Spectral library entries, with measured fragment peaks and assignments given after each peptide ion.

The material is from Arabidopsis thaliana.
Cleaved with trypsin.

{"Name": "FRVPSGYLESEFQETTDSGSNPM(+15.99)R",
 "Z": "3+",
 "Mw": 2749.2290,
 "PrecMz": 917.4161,
 "peakList": [[173.129, 121], [175.119, 99, "y(1)"], [185.093, 64, "internal PS"], [201.123, 70], [217.082, 81, "internal ES"], [243.134, 62, "internal LE"], [258.108, 90, "internal QE"], [276.136, 146, "internal FQ"], [304.175, 80, "b(2)"], [316.150, 93], [355.208, 124, "y(3)-CH4SO"], [403.245, 100, "b(3)"], [404.211, 59, "b(7)^2"], [405.177, 113, "internal EFQ"], [419.207, 389, "y(3)"], [432.222, 74], [460.753, 80, "b(8)^2"], [525.273, 174, "b(9)^2"], [533.254, 94, "y(4)"], [568.790, 97, "b(10)^2"], [613.302, 145, "y(6)-CH4SO"], [620.289, 104], [624.306, 176, "b(11)-H2O^2"], [633.313, 194, "b(11)^2"], [647.306, 61, "internal PSGYLE"], [650.326, 236], [677.301, 358, "y(6)"], [700.337, 202, "y(7)-CH4SO"], [706.846, 162, "b(12)^2"], [715.358, 65], [764.335, 420, "y(7)"], [770.874, 126, "b(13)^2"], [779.417, 56, "a(7)"], [807.414, 450, "b(7)"], [815.365, 225, "y(8)-CH4SO"], [835.402, 258, "b(14)^2"], [879.361, 495, "y(8)"], [885.925, 78, "b(15)^2"], [892.499, 77, "a(8)"], [920.507, 300, "b(8)"], [980.406, 541, "y(9)"], [997.514, 136], [1017.455, 326, "y(10)-CH4SO"], [1049.537, 519, "b(9)"], [1063.427, 63], [1081.460, 619, "y(10)"], [1112.540, 182], [1118.563, 105, "b(10)-H2O"], [1136.573, 141, "b(10)"], [1146.494, 238, "y(11)-CH4SO"], [1192.483, 131, "y(11)-H2O"], [1210.500, 452, "y(11)"], [1237.611, 181], [1265.617, 999, "b(11)"], [1275.589, 236], [1321.528, 57, "y(12)-NH3"], [1338.560, 205, "y(12)"], [1390.617, 115], [1412.676, 497, "b(12)"], [1447.654, 178], [1455.693, 116], [1485.622, 130, "y(13)"], [1540.754, 230, "b(13)"], [1670.776, 198]]}
ID confidence: 0.99

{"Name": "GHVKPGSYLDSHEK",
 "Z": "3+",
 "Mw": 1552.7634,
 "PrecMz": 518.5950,
 "peakList": [[147.112, 20, "y(1)"], [149.045, 68], [167.058, 193], [167.094, 55, "a(2)"], [177.431, 19], [178.061, 55], [187.072, 23], [195.088, 184, "b(2)"], [223.065, 46], [225.042, 39], [239.096, 67], [281.050, 73], [294.155, 56, "b(3)"], [299.062, 999], [344.976, 171], [359.028, 130], [399.718, 50], [407.723, 35], [415.037, 400], [484.002, 32], [500.247, 46, "y(4)"], [566.763, 72, "y(10)^2"], [615.275, 113, "y(5)"], [728.354, 84, "y(6)"], [1132.534, 135, "y(10)"]]}
ID confidence: 0.99